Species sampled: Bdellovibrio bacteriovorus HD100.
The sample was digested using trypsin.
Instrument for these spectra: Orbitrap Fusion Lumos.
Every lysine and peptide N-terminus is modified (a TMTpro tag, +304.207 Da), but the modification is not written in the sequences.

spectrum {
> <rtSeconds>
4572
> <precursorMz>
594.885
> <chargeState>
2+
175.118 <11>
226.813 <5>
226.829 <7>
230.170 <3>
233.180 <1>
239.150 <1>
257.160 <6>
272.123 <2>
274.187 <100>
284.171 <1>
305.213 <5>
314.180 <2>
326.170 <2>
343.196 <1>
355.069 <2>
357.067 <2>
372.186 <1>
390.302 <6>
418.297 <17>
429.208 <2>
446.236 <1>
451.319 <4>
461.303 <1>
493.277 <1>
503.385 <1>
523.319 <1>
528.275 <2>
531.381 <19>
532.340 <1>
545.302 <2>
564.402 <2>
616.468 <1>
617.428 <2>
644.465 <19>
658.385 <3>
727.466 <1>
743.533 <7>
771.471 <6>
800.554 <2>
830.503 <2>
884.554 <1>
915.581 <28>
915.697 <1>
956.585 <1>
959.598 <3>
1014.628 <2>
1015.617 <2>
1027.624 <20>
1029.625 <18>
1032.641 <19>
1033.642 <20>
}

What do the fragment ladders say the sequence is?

Since the precursor at m/z 594.885 has charge 2+, its neutral mass is 1187.755 Da.

Reading from the C-terminal end, the y series starts at water plus a proton (19.018):
y1 175.118: +156.100 = R
y2 274.187: +99.069 = V
y4 446.236: +172.049 = a gap that may be D + G (this step gives no order)
y5 545.302: +99.066 = V
y6 658.385: +113.083 = L/I
y7 771.471: +113.086 = L/I
From the final y ion to the full peptide (MH+): 417.29 = L/I with the terminal +304.21

b series | from N-terminus | start H+ (1.007):
b1 418.297: +417.290 = L/I with the terminal +304.21
b2 531.381: +113.084 = L/I
b3 644.465: +113.084 = L/I
b4 743.533: +99.068 = V
b5 800.554: +57.021 = G
b6 915.581: +115.027 = D
Spacing between the final b ion and MH+ minus water: 255.17 = a gap that may be R + V (this step gives no order)

Calculated mass 1187.756 Da; matched peptide LLIVGDVR. The ladders do not distinguish L from I.

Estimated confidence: confident
Ions assigned: y1 at 175.118, y2-NH3 at 257.160, internal VGD at 272.123, y2 at 274.187, intact tag at 305.213, y3-NH3 at 372.186, a1 at 390.302, b1 at 418.297, y4-NH3 at 429.208, y4 at 446.236, a2 at 503.385, y5-NH3 at 528.275, b2 at 531.381, y5 at 545.302, a3 at 616.468, b3 at 644.465, y6 at 658.385, b4 at 743.533, y7 at 771.471, b5 at 800.554, b6 at 915.581